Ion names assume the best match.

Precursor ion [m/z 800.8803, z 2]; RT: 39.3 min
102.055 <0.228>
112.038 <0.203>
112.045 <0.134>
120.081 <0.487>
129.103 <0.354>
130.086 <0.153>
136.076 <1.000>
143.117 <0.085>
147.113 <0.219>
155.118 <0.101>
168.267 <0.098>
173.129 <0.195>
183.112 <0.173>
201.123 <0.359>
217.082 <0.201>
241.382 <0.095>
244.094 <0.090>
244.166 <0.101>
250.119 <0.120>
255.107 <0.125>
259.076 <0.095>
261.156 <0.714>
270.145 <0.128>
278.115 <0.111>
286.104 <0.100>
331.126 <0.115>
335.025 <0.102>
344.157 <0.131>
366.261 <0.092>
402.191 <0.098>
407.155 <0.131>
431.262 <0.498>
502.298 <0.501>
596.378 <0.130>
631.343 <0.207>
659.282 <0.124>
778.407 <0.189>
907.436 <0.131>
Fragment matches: 147.11: y1; 261.16: y2; 431.26: y4; 502.30: y5; 631.34: y6; 778.41: y7; 201.12: b2; 129.10: y1-H2O; 130.09: y1-NH3; 183.11: b2-H2O; 270.15: b3-H2O; 173.13: a2; 217.08: SE internal; 244.09: EN internal; 250.12: NY-CO internal; 278.12: NY internal; 331.13: SEN internal; 407.16: ENY internal; 102.06: imm E; 120.08: imm F; 136.08: imm Y
Putative peptide: ISSENYEFEAGINK
Certainty: near certain
Could also be: none close
Molecular formula: C70H105N17O26
Monoisotopic mass: 1599.7417 Da
Precursor error: +2.7 ppm
Intensity explained: 76%
Cleavages seen: 7 of 13
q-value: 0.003
Protein match: Ribosomal subunit interface protein (TPE_1978, S5ZPA6)
Protein positions: 76-89
Neutral mass: 1599.746 Da

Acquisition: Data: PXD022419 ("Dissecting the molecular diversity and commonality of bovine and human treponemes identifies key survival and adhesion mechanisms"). Sample details: organism: Treponema pedis; material: cell pellet. Proteins were proteolysed with trypsin. Acquired on Q Exactive.